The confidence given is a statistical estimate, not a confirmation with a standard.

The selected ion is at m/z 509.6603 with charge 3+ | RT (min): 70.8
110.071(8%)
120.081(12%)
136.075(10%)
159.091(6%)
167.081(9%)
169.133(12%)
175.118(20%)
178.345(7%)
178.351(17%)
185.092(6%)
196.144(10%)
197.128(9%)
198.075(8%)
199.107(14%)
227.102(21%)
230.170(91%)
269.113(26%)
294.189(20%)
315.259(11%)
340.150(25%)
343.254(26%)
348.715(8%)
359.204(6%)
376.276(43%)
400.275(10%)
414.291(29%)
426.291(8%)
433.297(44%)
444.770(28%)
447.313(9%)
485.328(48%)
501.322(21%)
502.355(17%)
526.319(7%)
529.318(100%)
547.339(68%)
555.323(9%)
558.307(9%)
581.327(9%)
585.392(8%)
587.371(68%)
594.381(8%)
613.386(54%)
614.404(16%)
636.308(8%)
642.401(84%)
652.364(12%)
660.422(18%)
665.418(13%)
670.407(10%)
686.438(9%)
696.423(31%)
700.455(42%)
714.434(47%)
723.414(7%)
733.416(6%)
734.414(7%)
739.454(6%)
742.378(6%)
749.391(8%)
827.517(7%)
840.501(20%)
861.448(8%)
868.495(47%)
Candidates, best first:
1. [TMT6plex]-IAAQTLLGT[Dehydrated]AK[TMT6plex] (high, 90%)
Calculated monoisotopic mass: 1525.9598 Da
Precursor error: -0.4 ppm
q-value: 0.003
Neutral mass: 1525.959 Da
Residues the ladder does not order: G8-T9
Assignments:
230.17  intact tag
294.19  y4 2+
315.26  a1
343.25  b1
376.28  y1
414.29  b2
447.31  y2
485.33  b3
585.39  a4
587.37  y4
613.39  b4
686.44  a5
696.42  b5-H2O
700.46  y5
714.43  b5
827.52  b6

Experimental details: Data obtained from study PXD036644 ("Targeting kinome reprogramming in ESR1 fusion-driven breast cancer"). The study covers Homo sapiens and Mus musculus. Sample details: material: patient-derived xenograft tumor; clinical group: ER-positive breast cancer; fraction: 05. Peptides were produced with trypsin as the protease. For these measurements the instrument was LTQ Orbitrap and fragmentation was done by HCD.